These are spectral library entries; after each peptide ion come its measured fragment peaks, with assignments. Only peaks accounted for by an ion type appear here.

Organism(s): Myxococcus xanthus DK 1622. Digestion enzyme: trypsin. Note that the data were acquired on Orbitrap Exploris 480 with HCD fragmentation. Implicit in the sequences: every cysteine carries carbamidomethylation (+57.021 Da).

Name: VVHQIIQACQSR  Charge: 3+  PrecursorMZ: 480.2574
262.151|0.15[y2] 266.125|0.12[internal HQ] 267.112|0.04[y4-NH3^2] 275.623|0.10[y4^2] 289.096|0.03[internal CQ] 289.178|0.04[b5^2]
311.142|0.02[y5^2] 336.203|0.15[b3] 345.719|0.04[b6^2] 360.134|0.02[internal QAC] 365.192|0.04[internal VHQ] 366.165|0.13[y6-H2O^2]
372.198|0.02[y3-H2O] 373.184|0.09[y3-NH3] 379.210|0.08[internal HQI] 390.210|0.27[y3] 409.749|0.02[b7^2] 436.265|0.03[b8-H2O^2]
445.268|0.02[b8^2] 464.262|0.49[b4] 478.278|0.06[internal VHQI] 492.292|0.02[internal HQII] 549.352|0.10[a5] 550.241|0.53[y4]
560.319|0.03[b5-NH3] 577.346|0.86[b5] 589.305|0.02[b10^2] 604.253|0.03[y5-NH3] 612.304|0.02[y10-NH3^2] 621.277|1.00[y5]
673.401|0.02[b6-NH3] 690.430|0.28[b6] 731.324|0.05[y6-H2O] 732.310|0.47[y6-NH3] 749.342|0.82[y6] 818.489|0.07[b7]
845.402|0.02[y7-NH3] 862.423|0.03[y7] 889.521|0.03[b8]
Assignment confidence: 99%

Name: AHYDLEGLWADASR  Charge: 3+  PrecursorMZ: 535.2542
258.124|0.04[internal WA] 262.153|0.07[y2] 279.097|0.11[internal YD] 333.188|0.39[y3] 344.656|0.37[y6-NH3^2] 353.170|0.08[y6^2]
372.164|0.10[b3] 392.182|0.07[internal YDL] 428.228|0.09[internal GLWA] 431.186|0.04[y4-NH3] 448.215|0.52[y4] 487.195|0.14[b4]
519.252|1.00[y5] 543.258|0.05[b9^2] 572.285|0.07[a5] 600.271|0.18[b5] 705.332|0.78[y6] 729.320|0.09[b6]
758.351|0.07[y13-NH3^2] 768.322|0.04[b7-H2O] 786.340|0.60[b7] 875.445|0.05[y8] 881.420|0.03[b8-H2O] 899.425|0.39[b8]
Assignment confidence: 99%

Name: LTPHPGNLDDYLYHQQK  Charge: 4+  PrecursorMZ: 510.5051
258.145|0.05[y2-NH3] 269.126|0.12[internal PGN] 275.171|0.04[y2] 327.174|0.03[y7^3] 336.168|0.04[internal TPH] 352.180|0.10[y5^2]
382.209|0.06[internal PGNL] 386.204|0.09[y3-NH3] 403.224|0.14[y3] 408.722|0.07[y6^2] 490.256|0.11[y7^2] 503.237|0.05[internal PHPGN]
530.928|0.13[y13^3] 540.290|0.22[y4] 547.768|0.07[y8^2] 576.609|0.26[y14^3] 603.285|0.04[b11-H2O^2] 605.279|0.04[y9^2]
608.958|0.13[y15^3] 609.296|0.21[y15^3 M+1] 612.266|0.10[internal PGNLDD] 642.648|0.06[y16^3] 703.353|0.31[y5] 718.851|0.04[y11^2]
747.359|0.10[y12^2] 786.877|0.05[y13-H2O^2] 787.369|0.14[y13-NH3^2] 795.882|1.00[y13^2] 816.440|0.17[y6] 864.414|0.05[y14^2]
979.514|0.08[y7] 1094.532|0.08[y8] 1209.548|0.10[y9]
Assignment confidence: 99%

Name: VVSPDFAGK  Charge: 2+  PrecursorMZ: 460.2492
275.171|0.09[y3] 282.108|0.01[internal SPD-H2O] 286.176|0.05[b3] 300.120|0.06[internal SPD] 317.663|0.13[y6^2] 352.173|0.03[y7-H2O^2]
360.155|0.04[internal PDF] 361.180|0.10[y7^2] 401.709|0.03[y8-H2O^2] 422.240|0.14[y4] 431.191|0.03[internal PDFA] 447.186|0.04[internal SPDF]
537.267|0.10[y5] 634.319|0.28[y6] 703.339|0.05[y7-H2O] 721.351|1.00[y7] 773.383|0.02[b8] 802.413|0.02[y8-H2O]
820.419|0.15[y8]
Assignment confidence: 99%

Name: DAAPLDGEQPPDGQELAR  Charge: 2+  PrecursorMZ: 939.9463
258.106|0.04[b3] 282.180|0.01[internal APL] 315.130|0.01[internal GEQ] 326.172|0.20[internal PLD] 355.158|0.04[b4] 359.238|0.02[y3]
383.190|0.03[internal PLDG] 397.206|0.03[internal APLD] 430.153|0.03[internal DGEQ] 468.244|0.03[b5] 488.282|0.02[y4] 491.748|0.03[y9^2]
512.234|0.08[internal PLDGE] 583.263|0.02[b6] 622.273|0.03[b7-H2O] 640.294|0.26[b7] 673.363|0.10[y6] 751.320|0.03[b8-H2O]
769.338|0.08[b8] 788.380|0.02[y7] 802.392|0.06[y15-H2O^2] 802.883|0.10[y15-NH3^2] 811.395|0.49[y15^2] 846.913|0.07[y16^2]
879.375|0.03[b9-H2O] 885.433|0.08[y8] 897.392|0.09[b9] 930.926|0.05[p-H2O^2] 964.480|0.02[y9-H2O] 965.471|0.02[y9-NH3]
982.496|1.00[y9] 1093.506|0.04[y10-NH3] 1110.557|0.16[y10] 1239.582|0.03[y11] 1296.617|0.15[y12] 1411.655|0.12[y13]
1524.700|0.02[y14] 1621.797|0.08[y15]
Assignment confidence: 99%